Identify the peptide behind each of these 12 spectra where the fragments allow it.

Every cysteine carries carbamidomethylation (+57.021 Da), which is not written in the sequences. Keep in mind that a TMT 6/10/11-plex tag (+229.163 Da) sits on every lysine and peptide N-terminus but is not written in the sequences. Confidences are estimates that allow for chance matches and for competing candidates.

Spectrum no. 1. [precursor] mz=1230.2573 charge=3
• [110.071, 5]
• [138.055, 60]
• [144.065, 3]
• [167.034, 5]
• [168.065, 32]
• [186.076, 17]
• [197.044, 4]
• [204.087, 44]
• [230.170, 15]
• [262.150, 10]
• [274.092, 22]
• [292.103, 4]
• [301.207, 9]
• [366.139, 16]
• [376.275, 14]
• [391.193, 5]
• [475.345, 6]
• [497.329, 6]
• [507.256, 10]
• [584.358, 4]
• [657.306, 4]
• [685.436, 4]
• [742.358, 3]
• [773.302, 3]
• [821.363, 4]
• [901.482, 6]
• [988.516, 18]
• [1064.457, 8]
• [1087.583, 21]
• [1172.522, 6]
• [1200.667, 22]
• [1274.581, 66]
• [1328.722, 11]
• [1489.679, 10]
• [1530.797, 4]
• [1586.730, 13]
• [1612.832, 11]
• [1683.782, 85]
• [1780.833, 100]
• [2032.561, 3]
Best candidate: APVSSTESVIQSNT(+79.97)PTPPPSQPLNETAEEESR
Confidence: 60%
Lower-ranked matches: APVSSTESVIQSNTPT(+79.97)PPPSQPLNETAEEESR [25%]; APVSSTESVIQS(+79.97)NTPTPPPSQPLNETAEEESR [15%]
Protein: Echinoderm microtubule-associated protein-like 4 (EML4, Q9HC35)
Assigned peaks for the first candidate: 230.170 intact tag | 262.150 y2 | 301.207 b1 | 391.193 y3 | 497.329 b3 | 507.256 internal PPPSQ | 584.358 b4 | 821.363 y7 | 901.482 b7 | 988.516 b8 | 1064.457 y9 | 1087.583 b9 | 1200.667 b10 | 1274.581 y11 | 1328.722 b11 | 1489.679 y13 | 1586.730 y14 | 1612.832 b14-H3PO4 | 1683.782 y15 | 1780.833 y16

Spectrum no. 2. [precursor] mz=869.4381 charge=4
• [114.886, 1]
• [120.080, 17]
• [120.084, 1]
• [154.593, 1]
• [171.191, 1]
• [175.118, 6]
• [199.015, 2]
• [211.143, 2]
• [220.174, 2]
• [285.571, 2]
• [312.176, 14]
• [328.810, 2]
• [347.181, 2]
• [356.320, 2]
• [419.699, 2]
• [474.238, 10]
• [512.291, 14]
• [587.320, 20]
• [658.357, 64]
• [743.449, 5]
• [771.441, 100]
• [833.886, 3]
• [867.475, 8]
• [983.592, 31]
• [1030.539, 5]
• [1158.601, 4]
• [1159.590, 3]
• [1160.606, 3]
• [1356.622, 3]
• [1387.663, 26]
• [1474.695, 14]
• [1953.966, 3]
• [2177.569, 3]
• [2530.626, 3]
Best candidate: DEIALVLFGTDGTDNPLSGGDQYQNITVHR
Confidence: 90%
Modifications: only the fixed ones
Elemental formula: C148[13C]4H237N40[15N]O52
Theoretical neutral mass: 3473.7266 Da
Matched intensity: 89%
Cleavages seen: 13 of 29
Protein: X-ray repair cross-complementing protein 5 (XRCC5, P13010)
Assigned peaks: 120.080 immonium F | 175.118 y1 | 211.143 internal PL | 312.176 y2 | 474.238 b2 | 512.291 y4 | 587.320 b3 | 658.357 b4 | 743.449 a5 | 771.441 b5 | 867.475 y7 | 983.592 b7 | 1030.539 y8 | 1158.601 y9 | 1387.663 y12 | 1474.695 y13

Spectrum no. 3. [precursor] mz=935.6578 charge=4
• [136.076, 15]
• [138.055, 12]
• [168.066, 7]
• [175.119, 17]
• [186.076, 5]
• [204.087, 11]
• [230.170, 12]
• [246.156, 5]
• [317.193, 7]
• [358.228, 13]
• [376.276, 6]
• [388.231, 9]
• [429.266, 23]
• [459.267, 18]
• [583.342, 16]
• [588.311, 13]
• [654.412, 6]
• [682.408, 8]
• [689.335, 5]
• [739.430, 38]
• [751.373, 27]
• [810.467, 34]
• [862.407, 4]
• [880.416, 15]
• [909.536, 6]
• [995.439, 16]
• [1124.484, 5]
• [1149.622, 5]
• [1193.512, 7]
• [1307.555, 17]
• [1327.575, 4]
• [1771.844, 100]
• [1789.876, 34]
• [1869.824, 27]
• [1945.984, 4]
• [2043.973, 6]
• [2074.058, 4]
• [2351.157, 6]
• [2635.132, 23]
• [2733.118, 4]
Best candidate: QAPGVGAVGGGS(+79.97)PEREEVGAGYNS(+79.97)EDEYEAAAAR
Confidence: 98%
Modifications: phosphorylation on S12 and phosphorylation on S24
Elemental formula: C147[13C]4H234N43[15N]O63P2
Theoretical neutral mass: 3738.6039 Da
Matched intensity: 61%
Cleavages seen: 18 of 33
Protein: OTU domain-containing protein 5 (OTUD5, Q96G74)
Assigned peaks: 136.076 immonium Y | 175.119 y1 | 230.170 intact tag | 246.156 y2 | 317.193 y3 | 358.228 b1 | 388.231 y4 | 429.266 b2 | 459.267 y5 | 583.342 b4 | 588.311 y6 | 654.412 a5 | 682.408 b5 | 739.430 b6 | 751.373 y7 | 810.467 b7 | 862.407 y8-H2O | 880.416 y8 | 909.536 b8 | 995.439 y9 | 1124.484 y10 | 1149.622 b12-H3PO4 | 1193.512 y11-H3PO4 | 1307.555 y12-H3PO4 | 1945.984 b19-H3PO4 | 2043.973 b19 | 2074.058 b21-H3PO4 | 2351.157 b23-H3PO4 | 2733.118 y26-H3PO4

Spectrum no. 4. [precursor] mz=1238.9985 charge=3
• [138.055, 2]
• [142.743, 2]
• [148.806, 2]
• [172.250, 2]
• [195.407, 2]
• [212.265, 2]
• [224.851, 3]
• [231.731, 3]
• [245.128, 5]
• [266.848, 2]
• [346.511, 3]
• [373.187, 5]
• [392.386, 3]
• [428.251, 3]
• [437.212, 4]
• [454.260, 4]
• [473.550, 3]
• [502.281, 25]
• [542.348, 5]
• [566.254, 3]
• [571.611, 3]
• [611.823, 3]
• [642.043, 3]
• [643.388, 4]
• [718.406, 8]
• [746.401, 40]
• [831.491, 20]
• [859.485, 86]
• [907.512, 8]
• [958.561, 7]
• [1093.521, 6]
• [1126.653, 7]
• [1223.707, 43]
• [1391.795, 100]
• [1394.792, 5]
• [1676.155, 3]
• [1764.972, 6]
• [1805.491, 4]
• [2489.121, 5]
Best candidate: ASNPFLPGGGPATGPSVTNPFQPAPPATLTLNQLR
Confidence: 60%
Assigned peaks: 245.128 internal PF | 373.187 internal PFQ | 437.212 internal PGGGPA | 502.281 b3 | 643.388 y5 | 718.406 a5 | 746.401 b5 | 831.491 a6 | 859.485 b6 | 958.561 y8 | 1126.653 y10 | 1223.707 y11 | 1391.795 y13

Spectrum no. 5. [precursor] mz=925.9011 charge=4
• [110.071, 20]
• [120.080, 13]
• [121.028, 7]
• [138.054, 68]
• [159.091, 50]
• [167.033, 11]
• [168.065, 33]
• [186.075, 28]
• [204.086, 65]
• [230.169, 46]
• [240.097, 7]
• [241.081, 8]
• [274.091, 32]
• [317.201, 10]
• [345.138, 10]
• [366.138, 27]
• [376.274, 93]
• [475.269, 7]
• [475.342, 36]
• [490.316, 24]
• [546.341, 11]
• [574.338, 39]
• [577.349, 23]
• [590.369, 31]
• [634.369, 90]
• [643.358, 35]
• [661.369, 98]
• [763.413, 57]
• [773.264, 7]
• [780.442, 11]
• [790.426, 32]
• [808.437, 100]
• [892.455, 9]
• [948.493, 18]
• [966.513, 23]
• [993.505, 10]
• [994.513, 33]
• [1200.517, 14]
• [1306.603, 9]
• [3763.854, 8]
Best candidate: STGVSFWT(+79.97)QDSDENEQEQQSDTEEGSNK
Confidence: 40%
Lower-ranked matches: STGVSFWTQDS(+79.97)DENEQEQQSDTEEGSNK [35%]; STGVSFWTQDSDENEQEQQS(+79.97)DTEEGSNK [15%]
Protein: Protein phosphatase 1 regulatory subunit 12A (PPP1R12A, O14974)
Assigned peaks for the first candidate: 120.080 immonium F | 159.091 immonium W | 230.169 intact tag | 317.201 b1 | 376.274 y1 | 475.269 b3 | 490.316 y2 | 546.341 a4 | 574.338 b4 | 577.349 y3 | 634.369 y4 | 643.358 b5-H2O | 661.369 b5 | 763.413 y5 | 780.442 a6 | 790.426 b6-H2O | 808.437 b6 | 892.455 y6 | 993.505 y7 | 994.513 b7

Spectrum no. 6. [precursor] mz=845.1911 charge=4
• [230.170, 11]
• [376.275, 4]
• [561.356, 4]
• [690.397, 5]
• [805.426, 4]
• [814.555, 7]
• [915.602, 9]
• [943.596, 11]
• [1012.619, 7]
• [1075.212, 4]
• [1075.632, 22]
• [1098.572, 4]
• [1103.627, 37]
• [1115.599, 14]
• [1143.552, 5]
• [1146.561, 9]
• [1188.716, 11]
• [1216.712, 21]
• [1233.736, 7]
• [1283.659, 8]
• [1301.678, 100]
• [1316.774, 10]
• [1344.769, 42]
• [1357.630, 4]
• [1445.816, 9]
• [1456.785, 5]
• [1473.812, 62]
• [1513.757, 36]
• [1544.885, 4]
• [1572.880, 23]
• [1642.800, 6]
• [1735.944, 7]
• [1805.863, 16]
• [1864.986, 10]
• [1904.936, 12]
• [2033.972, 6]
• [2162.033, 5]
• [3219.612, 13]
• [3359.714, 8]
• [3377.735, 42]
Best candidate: KLNECLQEVYEPDWPGRDEANK
Confidence: 99%
Modifications: only the fixed ones
Elemental formula: C140[13C]12H236N35[15N]3O46S
Theoretical neutral mass: 3376.7330 Da
Matched intensity: 91%
Cleavages seen: 15 of 21
Protein: Myc box-dependent-interacting protein 1 (BIN1, O00499)
Assigned peaks: 230.170 intact tag | 376.275 y1 | 561.356 y3 | 690.397 y4 | 805.426 y5 | 814.555 b3 | 915.602 a4 | 943.596 b4 | 1075.632 a5 | 1098.572 y8-NH3 | 1103.627 b5 | 1115.599 y8 | 1188.716 a6 | 1216.712 b6 | 1283.659 y9-H2O | 1301.678 y9 | 1316.774 a7 | 1344.769 b7 | 1445.816 a8 | 1456.785 b8-NH3 | 1473.812 b8 | 1513.757 y11 | 1544.885 a9 | 1572.880 b9 | 1642.800 y12 | 1735.944 b10 | 1805.863 y13 | 1864.986 b11 | 1904.936 y14 | 2033.972 y15 | 2162.033 y16 | 3377.735 precursor

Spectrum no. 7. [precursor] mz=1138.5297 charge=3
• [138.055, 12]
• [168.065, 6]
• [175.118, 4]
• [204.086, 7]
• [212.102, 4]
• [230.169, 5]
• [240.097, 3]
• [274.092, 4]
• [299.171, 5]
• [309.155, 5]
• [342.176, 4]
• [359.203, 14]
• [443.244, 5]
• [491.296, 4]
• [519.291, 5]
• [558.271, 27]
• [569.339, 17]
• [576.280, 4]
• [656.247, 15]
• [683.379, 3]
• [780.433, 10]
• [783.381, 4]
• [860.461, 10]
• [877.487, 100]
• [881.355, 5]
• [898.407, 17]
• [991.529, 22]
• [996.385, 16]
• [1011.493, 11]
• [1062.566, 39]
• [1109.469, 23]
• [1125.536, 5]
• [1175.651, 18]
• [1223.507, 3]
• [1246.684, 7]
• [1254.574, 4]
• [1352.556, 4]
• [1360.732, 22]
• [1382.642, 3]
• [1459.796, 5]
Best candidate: SGS(+79.97)DPQDINEQEESEVNAIANPPNPLPSR
Confidence: 80%
Lower-ranked matches: S(+79.97)GSDPQDINEQEESEVNAIANPPNPLPSR [20%]
Protein: 1-phosphatidylinositol 4,5-bisphosphate phosphodiesterase epsilon-1 (PLCE1, Q9P212)
Assigned peaks for the first candidate: 175.118 y1 | 212.102 internal NP | 230.169 intact tag | 299.171 internal NAI | 309.155 internal NPP | 342.176 y3-NH3 | 359.203 y3 | 443.244 b3-H3PO4 | 519.291 internal PPNPL | 558.271 b4-H3PO4 | 569.339 y5 | 656.247 b4 | 683.379 y6 | 780.433 y7 | 783.381 b6-H3PO4 | 860.461 y8-NH3 | 877.487 y8 | 881.355 b6 | 898.407 b7-H3PO4 | 991.529 y9 | 996.385 b7 | 1011.493 b8-H3PO4 | 1062.566 y10 | 1109.469 b8 | 1125.536 b9-H3PO4 | 1175.651 y11 | 1223.507 b9 | 1246.684 y12 | 1254.574 b10-H3PO4 | 1352.556 b10 | 1360.732 y13 | 1382.642 b11-H3PO4 | 1459.796 y14

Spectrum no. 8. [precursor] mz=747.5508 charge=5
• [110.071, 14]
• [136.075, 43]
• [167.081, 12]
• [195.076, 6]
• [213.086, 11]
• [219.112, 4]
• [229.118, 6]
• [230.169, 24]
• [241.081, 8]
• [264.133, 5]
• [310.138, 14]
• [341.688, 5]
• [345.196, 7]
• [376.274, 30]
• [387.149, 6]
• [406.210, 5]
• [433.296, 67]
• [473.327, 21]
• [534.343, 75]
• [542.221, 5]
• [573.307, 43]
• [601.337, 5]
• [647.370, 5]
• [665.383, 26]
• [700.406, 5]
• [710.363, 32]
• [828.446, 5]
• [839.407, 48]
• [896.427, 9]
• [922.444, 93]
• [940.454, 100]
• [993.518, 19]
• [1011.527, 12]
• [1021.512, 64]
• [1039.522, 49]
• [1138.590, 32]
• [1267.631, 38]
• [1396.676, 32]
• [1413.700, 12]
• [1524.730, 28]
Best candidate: DIDHETVVEEQIIGENS(+79.97)PPDYSEYMTGK
Confidence: 75%
Lower-ranked matches: DIDHETVVEEQIIGENSPPDYS(+79.97)EYMTGK [20%]
Protein: Transcriptional repressor protein YY1 (YY1, P25490)
Assigned peaks for the first candidate: 110.071 immonium H | 136.075 immonium Y | 213.086 internal PD | 229.118 internal ID | 230.169 intact tag | 310.138 internal PPD | 345.196 b1 | 376.274 y1 | 387.149 internal EEQ | 406.210 y5-NH3^2 | 433.296 y2 | 534.343 y3 | 573.307 b3 | 647.370 y4-H2O | 665.383 y4 | 710.363 b4 | 828.446 y5 | 839.407 b5 | 922.444 b6-H2O | 940.454 b6 | 1011.527 a7 | 1021.512 b7-H2O | 1039.522 b7 | 1138.590 b8 | 1267.631 b9 | 1396.676 b10 | 1524.730 b11

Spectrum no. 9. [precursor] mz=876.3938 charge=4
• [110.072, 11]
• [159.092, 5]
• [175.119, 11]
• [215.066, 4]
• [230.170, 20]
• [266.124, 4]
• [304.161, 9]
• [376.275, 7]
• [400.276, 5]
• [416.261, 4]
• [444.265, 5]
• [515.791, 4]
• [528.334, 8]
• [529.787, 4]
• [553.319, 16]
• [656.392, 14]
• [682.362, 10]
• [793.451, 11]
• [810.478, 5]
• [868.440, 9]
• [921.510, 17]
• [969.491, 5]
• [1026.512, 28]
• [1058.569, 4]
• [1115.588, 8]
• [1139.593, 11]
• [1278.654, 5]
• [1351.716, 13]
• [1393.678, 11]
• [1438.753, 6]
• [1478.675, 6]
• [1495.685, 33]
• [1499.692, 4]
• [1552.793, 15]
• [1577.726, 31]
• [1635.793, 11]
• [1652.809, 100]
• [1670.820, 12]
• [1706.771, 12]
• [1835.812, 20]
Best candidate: AVQQHQHGYDS(+79.97)DEEVDSELGTWEHQLR
Confidence: 85%
Lower-ranked matches: AVQQHQHGYDSDEEVDS(+79.97)ELGTWEHQLR [15%]
Modifications: phosphorylation on S11
Elemental formula: C143[13C]4H218N42[15N]O55P
Theoretical neutral mass: 3501.5426 Da
Matched intensity: 55%
Cleavages seen: 17 of 26
Protein: SURP and G-patch domain-containing protein 1 (SUGP1, Q8IWZ8)
Assigned peaks for the first candidate: 110.072 immonium H | 159.092 immonium W | 175.119 y1 | 230.170 intact tag | 266.124 internal QH | 400.276 b2 | 416.261 y3 | 528.334 b3 | 529.787 b7^2 | 553.319 y4 | 656.392 b4 | 682.362 y5 | 793.451 b5 | 868.440 y6 | 921.510 b6 | 969.491 y7 | 1026.512 y8 | 1058.569 b7 | 1115.588 b8 | 1139.593 y9 | 1278.654 b9 | 1393.678 b10 | 1577.726 b12-H3PO4 | 1706.771 b13-H3PO4 | 1835.812 b14-H3PO4

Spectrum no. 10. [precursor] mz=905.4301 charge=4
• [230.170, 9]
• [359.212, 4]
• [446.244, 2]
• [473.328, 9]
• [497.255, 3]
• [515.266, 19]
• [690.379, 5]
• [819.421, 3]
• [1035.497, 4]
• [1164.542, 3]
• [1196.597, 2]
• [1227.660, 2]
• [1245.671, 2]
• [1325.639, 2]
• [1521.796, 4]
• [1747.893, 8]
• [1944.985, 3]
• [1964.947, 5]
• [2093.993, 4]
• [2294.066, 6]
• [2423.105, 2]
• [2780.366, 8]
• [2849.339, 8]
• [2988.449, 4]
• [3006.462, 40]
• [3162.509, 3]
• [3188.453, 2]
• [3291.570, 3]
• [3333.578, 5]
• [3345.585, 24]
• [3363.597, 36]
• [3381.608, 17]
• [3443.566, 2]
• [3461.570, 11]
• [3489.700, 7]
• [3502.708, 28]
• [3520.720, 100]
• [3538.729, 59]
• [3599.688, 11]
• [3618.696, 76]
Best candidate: ESS(+79.97)PEKEAEEGCPEKESEEGCPK
Confidence: 98%
Modifications: phosphorylation on S3
Elemental formula: C136[13C]16H245N32[15N]4O58PS2
Theoretical neutral mass: 3617.6926 Da
Matched intensity: 41%
Cleavages seen: 15 of 22
Protein: 17S U2 SnRNP complex component HTATSF1 (HTATSF1, O43719)
Assigned peaks: 230.170 intact tag | 359.212 b1 | 446.244 b2 | 473.328 y2 | 515.266 b3-H3PO4 | 690.379 y4 | 819.421 y5 | 1035.497 y7 | 1164.542 y8 | 1196.597 b6 | 1227.660 b7-H3PO4 | 1325.639 b7 | 1521.796 y9 | 1747.893 y11 | 1964.947 y13 | 2093.993 y14 | 2294.066 y16 | 2423.105 y17 | 2780.366 y18 | 2988.449 y20-H2O | 3006.462 y20 | 3162.509 y22-H3PO4 | 3618.696 precursor

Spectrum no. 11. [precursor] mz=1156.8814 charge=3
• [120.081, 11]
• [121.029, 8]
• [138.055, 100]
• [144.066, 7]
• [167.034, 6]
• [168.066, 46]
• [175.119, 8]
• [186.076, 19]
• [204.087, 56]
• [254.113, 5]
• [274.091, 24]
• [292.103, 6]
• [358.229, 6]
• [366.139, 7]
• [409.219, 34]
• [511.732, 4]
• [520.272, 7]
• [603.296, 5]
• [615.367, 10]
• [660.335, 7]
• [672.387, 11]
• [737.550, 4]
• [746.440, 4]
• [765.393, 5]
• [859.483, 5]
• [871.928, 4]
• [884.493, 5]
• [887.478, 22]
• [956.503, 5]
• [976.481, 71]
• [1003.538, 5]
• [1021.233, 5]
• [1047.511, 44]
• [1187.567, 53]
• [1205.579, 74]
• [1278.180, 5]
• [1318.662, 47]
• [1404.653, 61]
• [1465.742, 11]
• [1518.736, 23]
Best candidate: QSGLGSQCTGLFSTTVLGGSSS(+79.97)APNLQDYAR
Confidence: 35%
Lower-ranked matches: QSGLGSQCTGLFSTTVLGGSS(+79.97)SAPNLQDYAR [25%]; QSGLGSQCTGLFSTTVLGGS(+79.97)SSAPNLQDYAR [25%]
Protein: Inositol hexakisphosphate and diphosphoinositol-pentakisphosphate kinase 1 (PPIP5K1, Q6PFW1)
Assigned peaks for the first candidate: 120.081 immonium F | 175.119 y1 | 254.113 y4-NH3^2 | 358.229 b1 | 409.219 y3 | 615.367 b4 | 672.387 b5 | 765.393 y6 | 859.483 a7 | 887.478 b7 | 976.481 y8 | 1047.511 b8 | 1187.567 b10-H2O | 1205.579 b10 | 1318.662 b11 | 1404.653 y14-H3PO4 | 1465.742 b12

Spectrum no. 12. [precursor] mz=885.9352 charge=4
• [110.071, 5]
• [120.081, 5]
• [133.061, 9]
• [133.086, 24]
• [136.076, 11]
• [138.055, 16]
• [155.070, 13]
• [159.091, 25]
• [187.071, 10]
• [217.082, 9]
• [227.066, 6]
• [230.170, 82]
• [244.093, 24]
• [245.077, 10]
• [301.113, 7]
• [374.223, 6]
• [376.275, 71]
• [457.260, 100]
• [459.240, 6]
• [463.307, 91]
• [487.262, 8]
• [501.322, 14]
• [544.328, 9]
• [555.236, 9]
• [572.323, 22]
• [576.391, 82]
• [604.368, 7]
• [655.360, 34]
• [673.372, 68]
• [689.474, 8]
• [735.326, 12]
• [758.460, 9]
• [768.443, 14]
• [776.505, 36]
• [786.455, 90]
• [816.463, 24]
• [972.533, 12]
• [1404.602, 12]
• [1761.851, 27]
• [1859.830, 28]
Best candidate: SGT(+79.97)PTQDEMMDKPTSSSVDTMSLLSK
Confidence: 85%
Modifications: phosphorylation on T3
Elemental formula: C136[13C]12H250N32[15N]3O55PS3
Theoretical neutral mass: 3539.7055 Da
Matched intensity: 61%
Cleavages seen: 9 of 25
Protein: Regulation of nuclear pre-mRNA domain-containing protein 2 (RPRD2, Q5VT52)
Assigned peaks: 217.082 internal DT | 227.066 internal DE-H2O | 230.170 intact tag | 244.093 internal QD | 245.077 internal DE | 374.223 b2 | 376.275 y1 | 457.260 b3-H3PO4 | 463.307 y2 | 555.236 b3 | 576.391 y3 | 655.360 y10^2 | 689.474 y4 | 735.326 b5-H2O | 776.505 y5 | 1404.602 b11-H3PO4 | 1761.851 b12-H3PO4 | 1859.830 b12

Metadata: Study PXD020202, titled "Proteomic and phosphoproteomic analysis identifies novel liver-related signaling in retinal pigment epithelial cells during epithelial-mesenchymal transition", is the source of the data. Source organism: Homo sapiens. Digestion of the proteins employed trypsin. The data come from Q Exactive. These are deconvoluted peaks, so an ion of higher charge, the precursor included, can appear at its 1+ m/z.